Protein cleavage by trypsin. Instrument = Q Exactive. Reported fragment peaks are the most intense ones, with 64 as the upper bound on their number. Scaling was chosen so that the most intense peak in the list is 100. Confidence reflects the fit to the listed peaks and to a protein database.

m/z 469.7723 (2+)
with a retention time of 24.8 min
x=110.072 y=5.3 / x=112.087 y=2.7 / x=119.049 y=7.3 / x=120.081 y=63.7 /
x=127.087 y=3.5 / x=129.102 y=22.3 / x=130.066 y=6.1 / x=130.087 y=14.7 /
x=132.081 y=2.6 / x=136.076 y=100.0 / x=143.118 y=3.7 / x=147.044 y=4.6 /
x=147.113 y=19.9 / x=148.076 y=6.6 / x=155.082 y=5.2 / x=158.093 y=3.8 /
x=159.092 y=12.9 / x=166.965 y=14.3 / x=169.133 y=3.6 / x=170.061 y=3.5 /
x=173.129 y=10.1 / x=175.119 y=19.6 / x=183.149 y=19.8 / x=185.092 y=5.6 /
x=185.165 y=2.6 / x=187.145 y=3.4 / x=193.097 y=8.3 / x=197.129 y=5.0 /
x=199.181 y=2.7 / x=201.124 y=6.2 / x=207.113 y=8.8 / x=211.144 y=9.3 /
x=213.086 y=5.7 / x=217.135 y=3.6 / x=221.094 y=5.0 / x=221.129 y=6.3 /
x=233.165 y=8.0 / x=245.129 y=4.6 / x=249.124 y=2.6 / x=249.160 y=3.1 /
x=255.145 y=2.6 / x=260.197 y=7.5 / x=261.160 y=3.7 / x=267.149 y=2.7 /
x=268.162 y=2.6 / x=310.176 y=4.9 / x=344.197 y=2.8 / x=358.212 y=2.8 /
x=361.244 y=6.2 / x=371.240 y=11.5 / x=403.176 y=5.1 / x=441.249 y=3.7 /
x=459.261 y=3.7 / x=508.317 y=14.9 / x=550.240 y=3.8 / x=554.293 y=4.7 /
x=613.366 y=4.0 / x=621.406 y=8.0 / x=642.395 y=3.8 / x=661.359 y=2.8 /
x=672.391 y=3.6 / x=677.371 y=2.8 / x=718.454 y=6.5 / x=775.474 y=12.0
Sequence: YGPIFTLK
Probability: 0.99
Close rivals: n/a
Formula: C47H71N9O11; Calculated mass: 937.5273 Da; Error: +2.9 ppm; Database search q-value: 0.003
Interpreted peaks:
m/z 120.08: F immonium
m/z 127.09: int GP-CO
m/z 129.10: y1-H2O
m/z 130.09: y1-NH3
m/z 136.08: Y immonium
m/z 147.11: y1
m/z 155.08: int GP
m/z 183.15: int PI-CO
m/z 193.10: a2
m/z 211.14: int PI
m/z 221.09: b2
m/z 221.13: int FT-CO
m/z 233.17: int IF-CO
m/z 249.12: int FT
m/z 260.20: y2
m/z 261.16: int IF
m/z 358.21: int PIF
m/z 361.24: y3
m/z 459.26: int PIFT
m/z 508.32: y4
m/z 621.41: y5
m/z 718.45: y6
m/z 775.47: y7